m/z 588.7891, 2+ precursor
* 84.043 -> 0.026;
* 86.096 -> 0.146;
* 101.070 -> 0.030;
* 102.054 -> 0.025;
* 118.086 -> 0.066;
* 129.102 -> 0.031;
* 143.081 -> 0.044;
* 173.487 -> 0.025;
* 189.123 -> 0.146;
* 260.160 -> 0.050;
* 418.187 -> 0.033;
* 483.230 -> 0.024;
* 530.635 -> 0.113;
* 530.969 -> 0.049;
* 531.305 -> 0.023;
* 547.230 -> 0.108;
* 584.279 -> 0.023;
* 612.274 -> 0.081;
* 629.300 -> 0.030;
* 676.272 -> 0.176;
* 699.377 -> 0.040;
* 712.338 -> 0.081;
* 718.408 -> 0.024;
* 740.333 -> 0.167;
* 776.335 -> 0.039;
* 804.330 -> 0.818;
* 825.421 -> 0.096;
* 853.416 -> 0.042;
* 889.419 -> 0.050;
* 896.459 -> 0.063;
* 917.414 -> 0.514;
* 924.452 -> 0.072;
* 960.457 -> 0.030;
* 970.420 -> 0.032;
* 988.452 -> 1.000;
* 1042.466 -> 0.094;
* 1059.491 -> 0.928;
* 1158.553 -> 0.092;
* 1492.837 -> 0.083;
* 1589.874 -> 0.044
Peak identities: [(118.086, "y(1) +V"), (189.123, "y(2) +A"), (260.160, "y(3) +A"), (418.187, "b(3) +RM(+15.99)N"), (547.230, "b(4) +E"), (676.272, "b(5) +E"), (804.330, "b(6) +Q"), (917.414, "b(7) +I"), (988.452, "b(8) +A"), (1059.491, "b(9) +A"), (483.230, "b(4)-CH4SO"), (612.274, "b(5)-CH4SO"), (740.333, "b(6)-CH4SO"), (853.416, "b(7)-CH4SO"), (924.452, "b(8)-CH4SO"), (1042.466, "b(9)-NH3"), (776.335, "a(6)"), (889.419, "a(7)"), (960.457, "a(8)"), (143.081, "internal AA"), (84.043, "imm E-H2O"), (86.096, "imm L/I"), (101.070, "imm Q"), (102.054, "imm E")]
Interpretation: RM(+15.99)NEEQIAAV
Estimated probability: 99%
Not ruled out: none found
Formula: C47H81N15O18S
Species: Homo sapiens
Observed mass: 1175.564 Da
Order taken from the database: R1-N3

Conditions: The specimen is from Homo sapiens. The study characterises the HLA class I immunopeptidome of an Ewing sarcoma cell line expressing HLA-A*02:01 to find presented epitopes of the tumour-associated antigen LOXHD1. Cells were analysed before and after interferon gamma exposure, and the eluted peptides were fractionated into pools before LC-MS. No protease was used to prepare these peptides. MS instrument: Orbitrap Fusion.